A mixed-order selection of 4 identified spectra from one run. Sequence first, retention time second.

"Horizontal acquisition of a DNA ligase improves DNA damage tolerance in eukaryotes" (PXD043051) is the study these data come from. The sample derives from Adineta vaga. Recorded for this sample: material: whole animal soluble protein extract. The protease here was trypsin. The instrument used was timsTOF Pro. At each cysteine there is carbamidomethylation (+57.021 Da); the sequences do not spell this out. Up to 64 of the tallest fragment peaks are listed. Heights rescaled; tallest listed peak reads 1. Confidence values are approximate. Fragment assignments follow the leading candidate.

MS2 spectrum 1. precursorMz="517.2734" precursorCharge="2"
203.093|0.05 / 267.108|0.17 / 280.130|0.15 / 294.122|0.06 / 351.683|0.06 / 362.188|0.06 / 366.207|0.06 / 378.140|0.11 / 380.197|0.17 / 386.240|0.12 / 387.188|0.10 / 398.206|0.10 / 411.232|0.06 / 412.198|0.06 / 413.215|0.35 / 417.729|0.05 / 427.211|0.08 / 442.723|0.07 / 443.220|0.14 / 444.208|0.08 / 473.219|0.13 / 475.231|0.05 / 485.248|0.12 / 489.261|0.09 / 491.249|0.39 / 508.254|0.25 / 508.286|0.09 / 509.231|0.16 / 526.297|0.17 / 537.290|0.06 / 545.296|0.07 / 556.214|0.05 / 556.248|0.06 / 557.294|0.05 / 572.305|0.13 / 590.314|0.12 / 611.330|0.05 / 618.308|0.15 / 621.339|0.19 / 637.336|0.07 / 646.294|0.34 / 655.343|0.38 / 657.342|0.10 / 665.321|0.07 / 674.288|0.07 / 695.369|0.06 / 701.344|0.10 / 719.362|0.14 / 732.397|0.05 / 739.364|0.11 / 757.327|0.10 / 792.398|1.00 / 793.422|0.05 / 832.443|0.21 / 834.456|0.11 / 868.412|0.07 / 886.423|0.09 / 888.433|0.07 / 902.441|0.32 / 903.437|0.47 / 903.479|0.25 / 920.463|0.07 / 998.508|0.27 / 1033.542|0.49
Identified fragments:
ion	m/z
y3	413.215
y4	526.297
y5	655.343
y6	792.398
y7	920.463
b4	508.254
b5	621.339
y4-H2O	508.286
y5-H2O	637.336
y7-H2O	902.441
y7-NH3	903.437
b3-NH3	362.188
precursor	1033.542
internal HEI	380.197
Possible peptides:
#1 LQHEIHEK: 99%
Recorded at 1.3 min

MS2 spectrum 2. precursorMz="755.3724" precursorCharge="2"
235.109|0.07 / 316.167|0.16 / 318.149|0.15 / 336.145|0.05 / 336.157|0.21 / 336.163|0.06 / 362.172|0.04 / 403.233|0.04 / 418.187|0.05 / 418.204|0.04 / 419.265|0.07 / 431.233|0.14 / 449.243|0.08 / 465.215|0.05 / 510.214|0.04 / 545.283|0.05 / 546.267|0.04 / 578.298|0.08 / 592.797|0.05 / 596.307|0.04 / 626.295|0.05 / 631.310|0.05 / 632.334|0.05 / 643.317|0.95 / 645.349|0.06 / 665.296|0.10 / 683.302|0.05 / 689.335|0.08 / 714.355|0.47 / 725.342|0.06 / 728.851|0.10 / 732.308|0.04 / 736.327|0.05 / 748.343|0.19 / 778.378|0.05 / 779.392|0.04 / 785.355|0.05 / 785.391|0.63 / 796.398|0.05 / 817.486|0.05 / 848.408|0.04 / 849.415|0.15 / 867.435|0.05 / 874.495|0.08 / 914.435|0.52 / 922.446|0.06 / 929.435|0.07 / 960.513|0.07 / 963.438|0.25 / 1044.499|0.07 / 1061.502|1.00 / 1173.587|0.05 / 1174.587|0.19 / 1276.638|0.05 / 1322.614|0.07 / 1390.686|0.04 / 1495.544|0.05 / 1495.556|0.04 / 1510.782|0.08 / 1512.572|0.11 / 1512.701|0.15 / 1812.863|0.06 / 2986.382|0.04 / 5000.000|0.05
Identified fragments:
ion	m/z
y3	418.204
y4	546.267
y5	643.317
y6	714.355
y7	785.391
y8	914.435
y9	1061.502
y10	1174.587
b2	235.109
b3	336.157
b4	449.243
b5	596.307
b6	725.342
b7	796.398
b8	867.435
y5-NH3	626.295
b3-H2O	318.149
b4-H2O	431.233
b5-H2O	578.298
b7-H2O	778.378
b8-H2O	849.415
Possible peptides:
#1 SFTIFEAAPQDQR: 99%
Recorded at 56.3 min

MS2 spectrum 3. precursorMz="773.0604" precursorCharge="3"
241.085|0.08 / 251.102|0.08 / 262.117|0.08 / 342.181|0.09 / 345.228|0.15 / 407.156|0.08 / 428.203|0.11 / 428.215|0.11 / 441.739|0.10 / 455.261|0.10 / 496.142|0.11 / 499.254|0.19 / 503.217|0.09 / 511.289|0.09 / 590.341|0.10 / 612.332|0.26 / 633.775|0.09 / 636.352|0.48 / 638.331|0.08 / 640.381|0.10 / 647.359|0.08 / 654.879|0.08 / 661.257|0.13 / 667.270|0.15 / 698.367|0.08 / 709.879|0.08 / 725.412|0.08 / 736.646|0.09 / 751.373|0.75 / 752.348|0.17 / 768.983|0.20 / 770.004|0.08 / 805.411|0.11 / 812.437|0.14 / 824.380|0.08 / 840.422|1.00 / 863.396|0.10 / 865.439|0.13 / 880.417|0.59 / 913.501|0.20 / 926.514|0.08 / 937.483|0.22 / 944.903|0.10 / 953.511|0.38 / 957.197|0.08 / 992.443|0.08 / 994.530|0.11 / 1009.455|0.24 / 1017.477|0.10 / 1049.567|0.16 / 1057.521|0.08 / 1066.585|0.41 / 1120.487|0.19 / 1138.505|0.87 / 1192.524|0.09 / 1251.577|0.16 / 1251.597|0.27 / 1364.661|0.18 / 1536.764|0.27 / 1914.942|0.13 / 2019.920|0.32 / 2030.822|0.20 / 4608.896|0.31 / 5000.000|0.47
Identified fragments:
ion	m/z
y3	345.228
y5	636.352
y6	751.373
y7	880.417
y8	1009.455
y9	1138.505
y10	1251.577
y11	1364.661
b4	428.215
b5	499.254
b6	612.332
b8	840.422
b9	953.511
b10	1066.585
y7-NH3	863.396
y8-NH3	992.443
y9-H2O	1120.487
b10-NH3	1049.567
internal DYQ	407.156
internal LNNL	455.261
Possible peptides:
#1 AINEALNNLLIEEEDYQGLR: 99%
Recorded at 83.8 min

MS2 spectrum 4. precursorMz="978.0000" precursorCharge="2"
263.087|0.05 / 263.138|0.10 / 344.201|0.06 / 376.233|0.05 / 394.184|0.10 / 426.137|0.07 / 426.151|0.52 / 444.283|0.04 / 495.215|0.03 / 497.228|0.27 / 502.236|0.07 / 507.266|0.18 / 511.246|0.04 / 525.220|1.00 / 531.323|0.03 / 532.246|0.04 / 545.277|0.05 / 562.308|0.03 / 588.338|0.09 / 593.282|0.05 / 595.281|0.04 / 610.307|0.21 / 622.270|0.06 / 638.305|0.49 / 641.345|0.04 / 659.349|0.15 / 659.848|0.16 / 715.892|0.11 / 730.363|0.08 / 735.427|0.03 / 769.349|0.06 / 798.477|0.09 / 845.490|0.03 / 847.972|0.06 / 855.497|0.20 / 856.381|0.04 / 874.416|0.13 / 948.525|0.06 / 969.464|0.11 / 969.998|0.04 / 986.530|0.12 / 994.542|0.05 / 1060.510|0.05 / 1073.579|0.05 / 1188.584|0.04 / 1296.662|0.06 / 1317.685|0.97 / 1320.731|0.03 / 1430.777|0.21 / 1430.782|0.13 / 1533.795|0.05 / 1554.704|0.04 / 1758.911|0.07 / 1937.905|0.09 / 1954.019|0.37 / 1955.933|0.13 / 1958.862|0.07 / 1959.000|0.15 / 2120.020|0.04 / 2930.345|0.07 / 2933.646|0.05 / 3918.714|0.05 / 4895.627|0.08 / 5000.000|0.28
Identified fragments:
ion	m/z
y4	444.283
y5	531.323
y6	588.338
y8	798.477
y9	855.497
y10	986.530
y11	1073.579
y13	1317.685
y13 2+	659.349
y14	1430.777
y14 2+	715.892
b2	263.087
b3	426.151
b4	525.220
b5	638.305
b8	969.464
a4	497.228
internal YV	263.138
internal MYV	394.184
internal MYVI	507.266
y13 2+ 13C	659.848
Possible peptides:
#1 MMYVIPFSMGPIGSPLSK: 99%
Recorded at 93.3 min